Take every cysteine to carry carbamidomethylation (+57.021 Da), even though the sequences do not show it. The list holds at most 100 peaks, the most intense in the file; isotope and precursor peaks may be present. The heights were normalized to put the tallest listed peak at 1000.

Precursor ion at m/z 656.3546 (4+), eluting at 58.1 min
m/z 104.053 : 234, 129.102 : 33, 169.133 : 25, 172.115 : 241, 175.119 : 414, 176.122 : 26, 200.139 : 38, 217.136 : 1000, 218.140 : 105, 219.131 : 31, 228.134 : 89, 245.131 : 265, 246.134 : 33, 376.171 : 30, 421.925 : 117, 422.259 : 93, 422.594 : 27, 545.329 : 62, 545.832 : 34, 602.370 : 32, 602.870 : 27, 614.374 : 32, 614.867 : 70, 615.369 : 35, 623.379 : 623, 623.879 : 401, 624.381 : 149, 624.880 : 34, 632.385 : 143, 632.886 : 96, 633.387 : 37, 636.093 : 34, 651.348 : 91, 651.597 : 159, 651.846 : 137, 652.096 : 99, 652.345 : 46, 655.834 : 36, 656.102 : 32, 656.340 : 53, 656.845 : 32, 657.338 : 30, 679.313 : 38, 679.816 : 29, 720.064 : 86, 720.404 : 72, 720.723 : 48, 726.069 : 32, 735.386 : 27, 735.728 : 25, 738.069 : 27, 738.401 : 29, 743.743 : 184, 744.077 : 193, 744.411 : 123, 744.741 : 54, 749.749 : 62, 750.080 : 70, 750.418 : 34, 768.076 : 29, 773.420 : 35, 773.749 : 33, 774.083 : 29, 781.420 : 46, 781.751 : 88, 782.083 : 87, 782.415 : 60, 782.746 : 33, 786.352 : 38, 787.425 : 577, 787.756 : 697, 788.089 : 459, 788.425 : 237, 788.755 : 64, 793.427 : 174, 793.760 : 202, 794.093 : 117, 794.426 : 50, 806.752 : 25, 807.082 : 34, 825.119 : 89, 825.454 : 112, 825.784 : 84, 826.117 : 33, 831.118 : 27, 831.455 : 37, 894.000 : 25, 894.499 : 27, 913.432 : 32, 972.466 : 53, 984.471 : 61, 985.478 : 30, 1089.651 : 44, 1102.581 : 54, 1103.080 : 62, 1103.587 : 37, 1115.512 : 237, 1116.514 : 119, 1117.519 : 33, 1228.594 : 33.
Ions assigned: y1 = 175.119; y11^2 = 632.385; y11^3 = 421.925; y19^3 = 726.069; y20^3 = 749.749; y21^3 = 793.427; y22^3 = 831.118; b2 = 245.131; b3 = 376.171; y11-18^2 = 623.379; y16-18^2 = 894.000; a2 = 217.136; precursor-18^4 = 651.846; M immonium = 104.053; y1+i = 176.122; a2+i = 218.140; b2+i = 246.134; y11^3+i = 422.259; y11^3+2i = 422.594; y11-18^2+i = 623.879; y11-18^2+2i = 624.381; y11-18^2+3i = 624.880; y11^2+i = 632.886; y11^2+2i = 633.387; precursor-18^4+i = 652.096; precursor-18^4+2i = 652.345; y20^3+i = 750.080; y20^3+2i = 750.418; y21^3+i = 793.760; y21^3+2i = 794.093; y21^3+3i = 794.426; y22^3+i = 831.455; y16-18^2+i = 894.499
Call: MIMATNRPDTLDPALLRPGRLDR
Confidence: 90%
Elemental formula: C111H192N36O33S2
Intensity explained: 46%
Backbone bonds with an ion: 6 of 22
From protein: 26S proteasome regulatory subunit 10B (PSMC6, P62333)

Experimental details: Sample: Homo sapiens. The sample: material: ejaculated spermatozoa. Protease used: trypsin. How were the ions fragmented? By HCD.